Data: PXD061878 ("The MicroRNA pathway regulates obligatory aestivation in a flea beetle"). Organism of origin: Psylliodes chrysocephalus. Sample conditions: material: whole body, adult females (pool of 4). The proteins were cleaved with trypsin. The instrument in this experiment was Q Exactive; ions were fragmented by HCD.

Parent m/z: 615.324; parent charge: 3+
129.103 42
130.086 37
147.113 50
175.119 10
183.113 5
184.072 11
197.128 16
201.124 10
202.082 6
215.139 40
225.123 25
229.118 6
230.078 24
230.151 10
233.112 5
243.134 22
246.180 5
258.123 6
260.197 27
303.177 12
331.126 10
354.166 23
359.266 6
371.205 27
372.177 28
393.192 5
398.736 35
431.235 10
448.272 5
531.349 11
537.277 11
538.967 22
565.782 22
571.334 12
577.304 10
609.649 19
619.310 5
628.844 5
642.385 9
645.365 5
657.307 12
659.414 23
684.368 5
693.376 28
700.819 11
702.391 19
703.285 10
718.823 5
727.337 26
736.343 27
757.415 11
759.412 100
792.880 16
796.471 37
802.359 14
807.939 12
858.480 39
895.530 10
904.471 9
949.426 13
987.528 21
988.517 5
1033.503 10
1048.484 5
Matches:
* NDTKEDVFVHQSAIIK (confidence 99%)
Mods: none
Calculated monoisotopic mass: 1842.9476 Da
Explained intensity: 53%
Bonds covered: 15 of 15
Neutral mass: 1842.950 Da
Residues the ladder does not order: none
What each peak is: y1-H2O+ = 129.103; y1-NH3+ = 130.086; y1+ = 147.113; a2+ = 202.082; b2+ = 230.078; int. TK = 230.151; y2+ = 260.197; b3+ = 331.126; y7++ = 398.736; y8++ = 448.272; y5+ = 531.349; y14+++ = 538.967; y10++ = 571.334; y15+++ = 577.304; parent-NH3+++ = 609.649; y11++ = 628.844; y6-NH3+ = 642.385; b11++ = 657.307; y6+ = 659.414; y12-H2O++ = 684.368; y12++ = 693.376; b12++ = 700.819; b6+ = 703.285; b13-H2O++ = 727.337; b13++ = 736.343; y13++ = 757.415; b14++ = 792.880; y7+ = 796.471; b7+ = 802.359; y14++ = 807.939; y8+ = 895.530; b8+ = 949.426; b9+ = 1048.484